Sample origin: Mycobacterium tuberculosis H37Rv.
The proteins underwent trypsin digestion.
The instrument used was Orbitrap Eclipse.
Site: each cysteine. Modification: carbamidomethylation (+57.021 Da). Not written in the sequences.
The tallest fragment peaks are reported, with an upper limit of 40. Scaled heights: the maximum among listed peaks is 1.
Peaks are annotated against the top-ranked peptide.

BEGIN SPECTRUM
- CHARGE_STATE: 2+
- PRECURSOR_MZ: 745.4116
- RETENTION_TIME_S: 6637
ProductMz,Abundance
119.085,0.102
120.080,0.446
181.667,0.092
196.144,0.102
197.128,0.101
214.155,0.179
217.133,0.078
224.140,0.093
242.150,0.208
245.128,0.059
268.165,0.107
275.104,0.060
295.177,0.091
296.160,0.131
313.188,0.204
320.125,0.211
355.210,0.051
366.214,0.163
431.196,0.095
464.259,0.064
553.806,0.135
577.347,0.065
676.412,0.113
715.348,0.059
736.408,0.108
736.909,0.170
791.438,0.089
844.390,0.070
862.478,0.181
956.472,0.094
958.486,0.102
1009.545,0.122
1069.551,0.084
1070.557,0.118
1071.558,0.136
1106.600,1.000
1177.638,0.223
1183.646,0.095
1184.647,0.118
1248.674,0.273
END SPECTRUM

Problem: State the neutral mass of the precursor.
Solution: Using (m/z − 1.00728) × 2, the mass is 1488.809 Da.

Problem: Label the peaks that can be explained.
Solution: [(120.080, "imm. F"), (214.155, "a2"), (217.133, "internal PF-CO"), (224.140, "b2-H2O"), (242.150, "b2"), (245.128, "internal PF"), (295.177, "b3-H2O"), (296.160, "b3-NH3"), (313.188, "b3"), (366.214, "b4-H2O"), (431.196, "internal PFAD"), (464.259, "y4"), (553.806, "y10++"), (577.347, "y5"), (676.412, "y6"), (736.408, "parent-H2O++"), (736.909, "parent-H2O++ M+1"), (791.438, "y7"), (862.478, "y8"), (1009.545, "y9"), (1106.600, "y10"), (1177.638, "y11"), (1248.674, "y12")]

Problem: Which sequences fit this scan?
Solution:
1) QLAAPFADVIAFAR | 0.99
Apparently also in the isolation window: DGFVFGEGGALLLIETEEHAK, 3+, precursor 744.71. Ions: b3 320.125, y3 355.210, y8 956.472, y9 1069.551